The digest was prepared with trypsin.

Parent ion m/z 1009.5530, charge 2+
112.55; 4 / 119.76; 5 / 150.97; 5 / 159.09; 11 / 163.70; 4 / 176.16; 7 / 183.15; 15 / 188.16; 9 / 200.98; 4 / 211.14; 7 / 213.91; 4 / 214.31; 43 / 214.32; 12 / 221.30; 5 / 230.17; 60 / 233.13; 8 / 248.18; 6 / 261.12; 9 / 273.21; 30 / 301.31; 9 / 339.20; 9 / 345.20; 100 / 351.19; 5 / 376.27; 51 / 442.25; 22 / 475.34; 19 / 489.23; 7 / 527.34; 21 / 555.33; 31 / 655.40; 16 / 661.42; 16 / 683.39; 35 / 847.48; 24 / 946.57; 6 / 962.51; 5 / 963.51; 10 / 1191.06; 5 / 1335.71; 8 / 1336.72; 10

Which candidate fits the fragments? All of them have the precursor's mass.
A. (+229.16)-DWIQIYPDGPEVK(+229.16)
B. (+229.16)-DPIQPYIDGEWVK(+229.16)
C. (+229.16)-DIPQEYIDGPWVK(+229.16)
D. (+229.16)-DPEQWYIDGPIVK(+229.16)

B

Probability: 0.99
Fragment ions:
  159.09 W immonium
  183.15 internal PI-CO
  211.14 internal PI
  230.17 tag ion
  233.13 internal PY-CO
  261.12 internal PY
  339.20 internal PIQ
  345.20 b1
  376.27 y1
  442.25 b2
  475.34 y2
  489.23 internal PYID
  527.34 a3
  555.33 b3
  655.40 a4
  661.42 y3
  683.39 b4
  847.48 y5
  962.51 y6
  1335.71 y9
  1336.72 y9 iso1